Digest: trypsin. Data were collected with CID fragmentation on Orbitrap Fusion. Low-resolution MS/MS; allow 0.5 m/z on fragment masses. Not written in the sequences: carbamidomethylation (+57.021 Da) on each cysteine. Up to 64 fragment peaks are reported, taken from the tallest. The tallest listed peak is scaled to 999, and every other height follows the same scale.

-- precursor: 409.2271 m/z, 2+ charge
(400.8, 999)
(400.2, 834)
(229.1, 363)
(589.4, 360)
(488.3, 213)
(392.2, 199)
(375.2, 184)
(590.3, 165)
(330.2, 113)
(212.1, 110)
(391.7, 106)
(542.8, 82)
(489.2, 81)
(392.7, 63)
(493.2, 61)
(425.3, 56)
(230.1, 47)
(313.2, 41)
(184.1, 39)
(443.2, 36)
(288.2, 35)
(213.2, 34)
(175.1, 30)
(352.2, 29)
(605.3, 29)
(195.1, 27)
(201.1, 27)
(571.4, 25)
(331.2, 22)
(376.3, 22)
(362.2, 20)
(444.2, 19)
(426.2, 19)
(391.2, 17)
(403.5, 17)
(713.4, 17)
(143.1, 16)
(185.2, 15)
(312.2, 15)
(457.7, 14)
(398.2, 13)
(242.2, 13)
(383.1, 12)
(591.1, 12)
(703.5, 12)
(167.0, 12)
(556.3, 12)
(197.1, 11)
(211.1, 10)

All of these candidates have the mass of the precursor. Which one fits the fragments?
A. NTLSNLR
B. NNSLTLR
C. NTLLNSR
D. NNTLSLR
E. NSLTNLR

D = NNTLSLR.

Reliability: 99%
Interpreted peaks: 175.1 = y1 | 201.1 = a2 | 212.1 = b2-17 | 229.1 = b2 | 288.2 = y2 | 313.2 = b3-17 | 330.2 = b3 | 352.2 = y6^2 | 375.2 = y3 | 376.3 = y3 13C | 400.2 = prec-18^2 | 425.3 = b4-18 | 443.2 = b4 | 488.3 = y4 | 489.2 = y4 13C | 571.4 = y5-18 | 589.4 = y5 | 590.3 = y5 13C